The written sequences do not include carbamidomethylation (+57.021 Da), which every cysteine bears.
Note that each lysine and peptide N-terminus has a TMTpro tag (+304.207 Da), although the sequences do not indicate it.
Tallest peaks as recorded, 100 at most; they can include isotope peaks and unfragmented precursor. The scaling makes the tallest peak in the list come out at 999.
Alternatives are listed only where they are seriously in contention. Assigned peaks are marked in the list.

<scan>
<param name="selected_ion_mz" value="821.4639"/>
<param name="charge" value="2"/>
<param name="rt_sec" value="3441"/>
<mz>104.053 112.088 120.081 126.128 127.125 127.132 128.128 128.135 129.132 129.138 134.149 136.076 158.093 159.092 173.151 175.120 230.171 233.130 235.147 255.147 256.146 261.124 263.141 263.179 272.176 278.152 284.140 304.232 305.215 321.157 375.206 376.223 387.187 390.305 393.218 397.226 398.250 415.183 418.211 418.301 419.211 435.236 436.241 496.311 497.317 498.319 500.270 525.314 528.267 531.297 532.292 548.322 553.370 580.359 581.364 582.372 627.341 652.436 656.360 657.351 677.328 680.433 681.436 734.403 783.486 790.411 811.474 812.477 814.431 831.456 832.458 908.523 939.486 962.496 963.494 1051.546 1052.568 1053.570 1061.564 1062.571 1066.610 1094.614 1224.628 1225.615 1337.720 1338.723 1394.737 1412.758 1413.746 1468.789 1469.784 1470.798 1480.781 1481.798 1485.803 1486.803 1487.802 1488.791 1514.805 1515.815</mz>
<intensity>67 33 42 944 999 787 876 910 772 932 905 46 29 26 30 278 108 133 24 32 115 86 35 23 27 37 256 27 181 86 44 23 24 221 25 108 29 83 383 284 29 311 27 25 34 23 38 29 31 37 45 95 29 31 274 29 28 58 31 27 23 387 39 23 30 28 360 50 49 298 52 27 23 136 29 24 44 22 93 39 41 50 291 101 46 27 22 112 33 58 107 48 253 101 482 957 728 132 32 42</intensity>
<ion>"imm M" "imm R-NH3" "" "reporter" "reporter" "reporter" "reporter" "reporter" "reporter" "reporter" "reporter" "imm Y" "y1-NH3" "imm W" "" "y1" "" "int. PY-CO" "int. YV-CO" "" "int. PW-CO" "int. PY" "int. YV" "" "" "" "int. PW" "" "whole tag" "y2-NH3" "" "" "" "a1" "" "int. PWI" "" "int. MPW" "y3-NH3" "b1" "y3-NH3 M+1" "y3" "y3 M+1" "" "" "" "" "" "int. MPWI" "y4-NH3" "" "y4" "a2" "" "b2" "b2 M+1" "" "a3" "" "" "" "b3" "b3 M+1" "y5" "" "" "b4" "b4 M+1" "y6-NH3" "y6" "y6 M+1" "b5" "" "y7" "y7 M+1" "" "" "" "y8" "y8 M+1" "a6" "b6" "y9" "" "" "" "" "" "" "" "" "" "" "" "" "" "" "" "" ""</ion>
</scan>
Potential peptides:
1) IYVMPWIPYR (near certain)
Monoisotopic mass: 1640.9073 Da; Precursor mass error: +3.6 ppm; Share of listed intensity explained: 75%; Protein match: Adhesion G protein-coupled receptor L1 (Adgrl1, Q80TR1); Taxon: Mus musculus; Order not shown by the fragments: P8-Y9

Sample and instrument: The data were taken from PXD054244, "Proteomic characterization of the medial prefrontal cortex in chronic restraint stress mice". Taxon: Mus musculus. Sample conditions: material: medial prefrontal cortex. The digesting enzyme was trypsin. Acquisition instrument: Orbitrap Fusion Lumos.